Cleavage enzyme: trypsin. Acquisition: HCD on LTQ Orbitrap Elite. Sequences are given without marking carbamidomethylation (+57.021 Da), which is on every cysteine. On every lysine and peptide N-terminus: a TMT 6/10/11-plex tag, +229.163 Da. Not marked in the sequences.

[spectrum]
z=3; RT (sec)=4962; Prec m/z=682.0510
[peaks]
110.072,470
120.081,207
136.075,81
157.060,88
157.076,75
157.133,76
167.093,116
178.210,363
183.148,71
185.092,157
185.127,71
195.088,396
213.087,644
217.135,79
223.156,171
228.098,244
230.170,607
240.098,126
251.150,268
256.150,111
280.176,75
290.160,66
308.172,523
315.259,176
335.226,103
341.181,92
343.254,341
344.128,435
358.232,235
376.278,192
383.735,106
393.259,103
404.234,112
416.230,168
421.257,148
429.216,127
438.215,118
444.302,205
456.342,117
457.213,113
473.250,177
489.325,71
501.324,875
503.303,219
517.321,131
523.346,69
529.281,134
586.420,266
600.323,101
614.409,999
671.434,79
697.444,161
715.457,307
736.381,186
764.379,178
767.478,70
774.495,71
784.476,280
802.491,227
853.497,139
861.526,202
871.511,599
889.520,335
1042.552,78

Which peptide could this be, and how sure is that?
LTGLTSSIPDMILGHLF (prob. 99%)

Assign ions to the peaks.
y3 at 416.230 | y4 at 473.250 | y9 at 1042.552 | b1 at 343.254 | b2 at 444.302 | b3 at 501.324 | b4 at 614.409 | b5 at 715.457 | b6 at 802.491 | b7 at 889.520 | b5-H2O at 697.444 | b6-H2O at 784.476 | b7-H2O at 871.511 | a1 at 315.259 | a6 at 774.495 | a7 at 861.526 | int(GH-CO) at 167.093 | int(PD-CO) at 185.092 | int(GH) at 195.088 | int(PD) at 213.087 | int(HL-CO) at 223.156 | int(HL) at 251.150 | int(LGH) at 308.172 | int(PDM) at 344.128 | int(ILGH) at 421.257 | int(IPDM) at 457.213 | immonium H at 110.072 | immonium F at 120.081 | tag ion at 230.170

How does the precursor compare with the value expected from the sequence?
Calculation gives m/z 682.0499, hence an error of +1.7 ppm.